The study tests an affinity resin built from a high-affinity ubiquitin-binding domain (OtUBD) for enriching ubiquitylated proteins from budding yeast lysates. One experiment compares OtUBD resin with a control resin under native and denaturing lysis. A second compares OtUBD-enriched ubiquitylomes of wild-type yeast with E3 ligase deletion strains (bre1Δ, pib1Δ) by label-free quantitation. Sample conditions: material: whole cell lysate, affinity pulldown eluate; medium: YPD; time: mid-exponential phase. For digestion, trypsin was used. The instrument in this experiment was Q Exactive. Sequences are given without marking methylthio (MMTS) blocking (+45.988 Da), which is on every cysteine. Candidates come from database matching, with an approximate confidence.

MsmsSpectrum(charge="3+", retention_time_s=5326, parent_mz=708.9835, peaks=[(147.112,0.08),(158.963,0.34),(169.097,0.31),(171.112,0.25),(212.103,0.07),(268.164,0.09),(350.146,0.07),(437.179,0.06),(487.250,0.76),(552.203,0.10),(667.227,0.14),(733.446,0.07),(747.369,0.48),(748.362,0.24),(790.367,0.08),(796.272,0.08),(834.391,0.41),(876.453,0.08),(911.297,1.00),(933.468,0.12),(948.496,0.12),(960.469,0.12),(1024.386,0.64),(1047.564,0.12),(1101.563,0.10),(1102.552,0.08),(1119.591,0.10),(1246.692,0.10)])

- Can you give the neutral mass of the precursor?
  First m/z − 1.00728, then × 3: 2123.929 Da.

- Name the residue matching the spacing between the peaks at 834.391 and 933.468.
  Between the peaks lies a gap of 99.077, matching valine (V), for which the residue mass is 99.068.

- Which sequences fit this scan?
  (pyro)-QTHSDDEDLPAVSPYPNEK
P(correct): 0.99
Other candidates: -

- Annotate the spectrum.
  147.11 -> y1+, 169.10 -> PA internal, 171.11 -> AV internal, 212.10 -> PN internal, 268.16 -> PAV internal, 350.15 -> b3+, 437.18 -> b4+, 487.25 -> y4+, 552.20 -> b5+, 667.23 -> b6+, 747.37 -> y6+, 796.27 -> b7+, 834.39 -> y7+, 911.30 -> b8+, 933.47 -> y8+, 1024.39 -> b9+, 1101.56 -> y10+